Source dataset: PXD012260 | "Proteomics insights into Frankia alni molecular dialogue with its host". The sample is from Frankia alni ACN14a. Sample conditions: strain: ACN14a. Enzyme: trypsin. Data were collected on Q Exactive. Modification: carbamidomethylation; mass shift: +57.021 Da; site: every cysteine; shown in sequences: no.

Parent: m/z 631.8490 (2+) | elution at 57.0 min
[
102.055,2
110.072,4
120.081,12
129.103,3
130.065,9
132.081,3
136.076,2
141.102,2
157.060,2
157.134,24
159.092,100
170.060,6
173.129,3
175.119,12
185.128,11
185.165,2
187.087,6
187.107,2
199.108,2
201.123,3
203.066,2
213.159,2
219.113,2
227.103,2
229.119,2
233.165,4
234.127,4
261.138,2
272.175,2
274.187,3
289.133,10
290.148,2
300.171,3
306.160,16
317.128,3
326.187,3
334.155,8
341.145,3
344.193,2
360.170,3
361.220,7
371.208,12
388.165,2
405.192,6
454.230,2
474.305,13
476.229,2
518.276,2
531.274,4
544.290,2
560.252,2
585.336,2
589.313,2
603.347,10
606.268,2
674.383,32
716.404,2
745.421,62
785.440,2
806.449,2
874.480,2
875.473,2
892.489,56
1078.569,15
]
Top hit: ALWFAAELSVR (0.99)
Formula: C60H91N15O15
Calculated mass: 1261.6819 Da
Matched intensity: 82%
From protein: Hydrolase (FRAAL6554, Q0RBK7)
Position in protein: 257-267
Organism: Frankia alni
Observed mass: 1261.683 Da
Residues whose order the peaks leave open: A1-L2
Ion assignments: 175.119 y1 +R | 274.187 y2 +V | 361.220 y3 +S | 474.305 y4 +L | 603.347 y5 +E | 674.383 y6 +A | 745.421 y7 +A | 892.489 y8 +F | 1078.569 y9 +W | 185.128 b2 +AL | 371.208 b3 +W | 518.276 b4 +F | 589.313 b5 +A | 344.193 y3-NH3 | 585.336 y5-H2O | 874.480 y8-H2O | 531.274 y9-NH3^2 | 157.134 a2 | 173.129 internal LS-CO | 187.107 internal SV | 201.123 internal LS | 219.113 internal FA | 272.175 internal LW-CO | 290.148 internal FAA | 300.171 internal LW | 306.160 internal WF-CO | 334.155 internal WF | 405.192 internal WFA | 476.229 internal WFAA | 102.055 imm. E | 120.081 imm. F | 159.092 imm. W